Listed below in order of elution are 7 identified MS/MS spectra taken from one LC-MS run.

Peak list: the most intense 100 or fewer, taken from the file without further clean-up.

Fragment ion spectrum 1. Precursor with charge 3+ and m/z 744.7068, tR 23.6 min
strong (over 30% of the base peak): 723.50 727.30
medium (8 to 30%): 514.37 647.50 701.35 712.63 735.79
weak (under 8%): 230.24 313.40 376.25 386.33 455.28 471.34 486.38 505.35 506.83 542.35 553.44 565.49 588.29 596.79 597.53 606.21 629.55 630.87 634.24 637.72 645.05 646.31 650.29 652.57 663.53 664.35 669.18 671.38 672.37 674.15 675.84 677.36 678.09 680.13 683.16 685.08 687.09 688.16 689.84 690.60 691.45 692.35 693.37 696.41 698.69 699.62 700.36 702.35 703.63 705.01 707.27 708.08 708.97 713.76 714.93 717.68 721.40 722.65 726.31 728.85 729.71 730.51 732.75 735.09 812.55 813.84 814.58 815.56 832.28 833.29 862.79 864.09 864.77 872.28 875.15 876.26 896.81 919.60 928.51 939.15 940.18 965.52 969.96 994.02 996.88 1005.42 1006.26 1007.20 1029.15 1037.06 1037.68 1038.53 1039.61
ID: [+229.1629]-M[+15.9949]NDSMDTSNK[+229.1629]EEK[+229.1629], probability 0.90
Molecular formula: C82[13C]12H157N20[15N]3O34S2 | Monoisotopic mass: 2231.1018 Da | Error: -1.5 ppm | Protein: Retinoblastoma-associated protein (RB1, P06400)
Explained peaks: y7++ 647.50, y9+++ 514.37, y10++ 813.84

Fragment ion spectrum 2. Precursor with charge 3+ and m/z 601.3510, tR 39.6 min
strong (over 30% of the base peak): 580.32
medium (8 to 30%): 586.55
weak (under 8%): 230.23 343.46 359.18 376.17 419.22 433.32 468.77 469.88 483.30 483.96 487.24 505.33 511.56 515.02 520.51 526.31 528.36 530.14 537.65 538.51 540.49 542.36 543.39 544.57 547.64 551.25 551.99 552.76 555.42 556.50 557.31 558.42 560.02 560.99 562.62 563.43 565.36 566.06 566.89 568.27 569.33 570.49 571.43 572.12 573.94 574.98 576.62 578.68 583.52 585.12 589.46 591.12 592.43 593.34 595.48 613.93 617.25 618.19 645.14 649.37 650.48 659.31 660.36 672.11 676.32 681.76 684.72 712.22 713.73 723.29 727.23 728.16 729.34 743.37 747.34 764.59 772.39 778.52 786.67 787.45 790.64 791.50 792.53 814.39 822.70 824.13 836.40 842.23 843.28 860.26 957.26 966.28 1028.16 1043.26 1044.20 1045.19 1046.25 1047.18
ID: [+229.1629]-K[+229.1629]YSEIM[+15.9949]AEK[+229.1629], probability 0.90
Molecular formula: C72[13C]12H139N14[15N]3O23S | Monoisotopic mass: 1801.0264 Da | Error: +2.6 ppm | Protein: Deoxynucleotidyltransferase terminal-interacting protein 2 (DNTTIP2, Q5QJE6)
Explained peaks: b5++ 540.49, parent-H2O+++ 595.48, y1 376.17, b6++ 613.93

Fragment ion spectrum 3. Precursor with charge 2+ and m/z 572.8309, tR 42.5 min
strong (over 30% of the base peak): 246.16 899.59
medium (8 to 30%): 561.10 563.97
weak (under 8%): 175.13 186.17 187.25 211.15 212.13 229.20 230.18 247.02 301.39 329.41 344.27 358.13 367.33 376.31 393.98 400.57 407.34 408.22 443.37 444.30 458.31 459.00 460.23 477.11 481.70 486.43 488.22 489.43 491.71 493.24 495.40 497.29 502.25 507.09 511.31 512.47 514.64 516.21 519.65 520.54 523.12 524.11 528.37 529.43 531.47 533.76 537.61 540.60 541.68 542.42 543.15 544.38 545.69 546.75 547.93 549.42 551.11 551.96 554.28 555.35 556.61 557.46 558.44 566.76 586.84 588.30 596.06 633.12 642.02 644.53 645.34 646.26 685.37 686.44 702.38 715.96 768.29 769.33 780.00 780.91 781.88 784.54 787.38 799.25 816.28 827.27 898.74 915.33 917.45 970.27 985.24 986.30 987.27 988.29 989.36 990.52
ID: [+229.1629]-VNELVDAR, probability 0.95
Molecular formula: C46[13C]4H86N13[15N]O16 | Monoisotopic mass: 1143.6451 Da | Error: +1.9 ppm | Protein: E3 ubiquitin-protein ligase UHRF2 (UHRF2, Q96PU4)
Explained peaks: b6 899.59, y2 246.16, parent-H2O++ 563.97, b5 784.54, a3 544.38, b1 329.41, y2-NH3 229.20, y1 175.13, b2 443.37

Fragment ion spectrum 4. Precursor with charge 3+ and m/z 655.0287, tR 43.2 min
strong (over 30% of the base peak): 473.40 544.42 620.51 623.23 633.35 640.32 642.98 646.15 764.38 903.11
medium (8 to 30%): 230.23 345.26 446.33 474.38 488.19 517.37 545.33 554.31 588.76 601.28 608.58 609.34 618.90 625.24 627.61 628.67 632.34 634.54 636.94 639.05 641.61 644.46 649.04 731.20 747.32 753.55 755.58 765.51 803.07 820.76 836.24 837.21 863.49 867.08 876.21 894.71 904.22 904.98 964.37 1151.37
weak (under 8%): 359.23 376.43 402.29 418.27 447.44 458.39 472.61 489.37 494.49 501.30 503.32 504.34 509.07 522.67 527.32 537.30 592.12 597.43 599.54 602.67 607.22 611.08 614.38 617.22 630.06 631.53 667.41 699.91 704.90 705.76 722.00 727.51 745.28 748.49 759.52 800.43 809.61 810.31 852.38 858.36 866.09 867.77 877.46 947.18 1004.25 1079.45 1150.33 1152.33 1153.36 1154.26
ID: [+229.1629]-EVC[+57.0215]EEAGVK[+229.1629]GTLGR, probability 0.90
Molecular formula: C77[13C]8H145N21[15N]2O27S | Monoisotopic mass: 1962.0610 Da | Error: +1.7 ppm | Protein: Diphosphoinositol polyphosphate phosphohydrolase 1 (NUDT3, O95989)
Explained peaks: y9++ 544.42, y13++ 803.07, b9++ 731.20, y4 446.33, b4 747.32, b5 876.21, parent-H2O+++ 649.04, y12++ 753.55, y3 345.26, b1 359.23, b4 M+1 748.49, b10++ 759.52, y8++ 509.07, b2 458.39, y5 503.32, y4 M+1 447.44

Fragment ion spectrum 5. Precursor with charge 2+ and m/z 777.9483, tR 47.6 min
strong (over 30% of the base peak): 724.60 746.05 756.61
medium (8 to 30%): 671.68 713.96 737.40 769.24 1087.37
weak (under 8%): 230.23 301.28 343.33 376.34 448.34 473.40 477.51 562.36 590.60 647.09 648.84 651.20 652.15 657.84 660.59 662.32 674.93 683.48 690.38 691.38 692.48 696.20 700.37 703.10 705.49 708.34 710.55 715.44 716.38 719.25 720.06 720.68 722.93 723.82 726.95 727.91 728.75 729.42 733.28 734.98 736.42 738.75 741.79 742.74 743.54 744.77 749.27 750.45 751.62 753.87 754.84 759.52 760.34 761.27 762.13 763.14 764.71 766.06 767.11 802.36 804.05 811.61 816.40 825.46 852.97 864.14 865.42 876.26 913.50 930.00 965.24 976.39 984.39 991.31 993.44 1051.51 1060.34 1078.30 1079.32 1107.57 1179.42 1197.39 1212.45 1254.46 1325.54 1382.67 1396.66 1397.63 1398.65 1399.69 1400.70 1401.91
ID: [+229.1629]-AFNQSSTLTK[+229.1629], probability 0.90
Molecular formula: C63[13C]8H117N15[15N]2O21 | Monoisotopic mass: 1553.8819 Da | Error: +0.1 ppm
Explained peaks: parent-H2O++ 769.24, y6 865.42, y1 376.34, b4 690.38, y2 477.51, y8 1107.57, b3 562.36, y3 590.60, b5-H2O 759.52, y7 993.44, b2 448.34, a4 662.32, b1 301.28

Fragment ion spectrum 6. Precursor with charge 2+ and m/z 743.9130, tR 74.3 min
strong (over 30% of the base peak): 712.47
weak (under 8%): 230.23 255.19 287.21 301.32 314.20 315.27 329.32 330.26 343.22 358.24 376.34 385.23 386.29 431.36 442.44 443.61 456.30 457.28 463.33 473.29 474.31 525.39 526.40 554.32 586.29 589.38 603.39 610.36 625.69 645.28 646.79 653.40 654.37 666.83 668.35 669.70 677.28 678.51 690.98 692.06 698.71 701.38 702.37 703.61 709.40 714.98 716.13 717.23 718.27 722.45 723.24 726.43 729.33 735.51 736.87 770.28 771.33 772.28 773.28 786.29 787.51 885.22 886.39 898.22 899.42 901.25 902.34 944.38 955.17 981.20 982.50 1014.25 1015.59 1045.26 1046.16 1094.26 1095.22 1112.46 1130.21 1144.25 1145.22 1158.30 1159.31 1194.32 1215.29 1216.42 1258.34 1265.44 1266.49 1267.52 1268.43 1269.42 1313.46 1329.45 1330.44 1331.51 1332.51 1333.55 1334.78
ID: [+229.1629]-VLM[+15.9949]GAC[+57.0215]FSK[+229.1629], probability 0.90
Molecular formula: C60[13C]8H113N13[15N]2O17S2 | Monoisotopic mass: 1485.8089 Da | Error: +1.7 ppm | Protein: Mitogen-activated protein kinase kinase kinase kinase 5 (MAP4K5, Q9Y4K4)
Explained peaks: b2 442.44

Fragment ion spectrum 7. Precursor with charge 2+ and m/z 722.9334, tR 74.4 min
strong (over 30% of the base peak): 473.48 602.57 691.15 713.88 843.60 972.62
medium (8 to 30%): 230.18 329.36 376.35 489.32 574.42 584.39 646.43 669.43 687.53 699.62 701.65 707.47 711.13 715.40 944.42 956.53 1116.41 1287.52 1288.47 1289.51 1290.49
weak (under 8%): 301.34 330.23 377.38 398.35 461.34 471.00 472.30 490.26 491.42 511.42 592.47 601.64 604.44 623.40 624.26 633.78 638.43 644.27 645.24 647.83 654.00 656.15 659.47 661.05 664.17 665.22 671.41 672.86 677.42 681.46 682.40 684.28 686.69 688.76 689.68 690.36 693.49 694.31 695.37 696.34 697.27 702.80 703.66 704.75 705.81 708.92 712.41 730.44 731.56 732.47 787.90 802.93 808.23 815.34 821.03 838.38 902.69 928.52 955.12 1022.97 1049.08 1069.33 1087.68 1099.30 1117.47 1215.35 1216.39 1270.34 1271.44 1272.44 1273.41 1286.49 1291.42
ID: [+229.1629]-VC[+57.0215]LIQEPK[+229.1629], probability 0.99
Molecular formula: C59[13C]8H115N13[15N]2O17S | Monoisotopic mass: 1443.8525 Da | Error: -0.2 ppm | Protein: SURP and G-patch domain-containing protein 2 (SUGP2, Q8IX01)
Explained peaks: y2 473.48, b6 972.62, y5 843.60, y3 or b3 602.57, parent-H2O++ 713.88, y7 1116.41, b4 715.40, b2 489.32, a4 687.53, y1 376.35, y6 956.53, b1 329.36, b3-H2O or y3-H2O 584.39, a3 574.42, a1 301.34, y4 730.44, y4-H2O 712.41, y7 M+1 1117.47, b2 M+1 490.26, a2 461.34, y4 M+1 731.56, y1 M+1 377.38

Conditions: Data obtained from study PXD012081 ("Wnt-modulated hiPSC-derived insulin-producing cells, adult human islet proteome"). Sample from Homo sapiens. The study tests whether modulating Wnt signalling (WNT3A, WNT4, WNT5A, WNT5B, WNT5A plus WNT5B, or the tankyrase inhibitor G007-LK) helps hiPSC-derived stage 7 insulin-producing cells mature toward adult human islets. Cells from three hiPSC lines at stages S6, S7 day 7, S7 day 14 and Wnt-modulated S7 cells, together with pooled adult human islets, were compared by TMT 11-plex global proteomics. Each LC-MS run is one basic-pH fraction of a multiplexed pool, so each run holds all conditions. Conditions of this sample: run type: fraction series; material: hiPSC-derived pancreatic endocrine cells and adult pancreatic islets (mixed in TMT pool); extract: basic pH reversed-phase peptide fraction. Cleaved with trypsin. Recorded with CID fragmentation (instrument: Orbitrap Fusion). Fragments were measured at unit resolution, so match them within 0.5 m/z.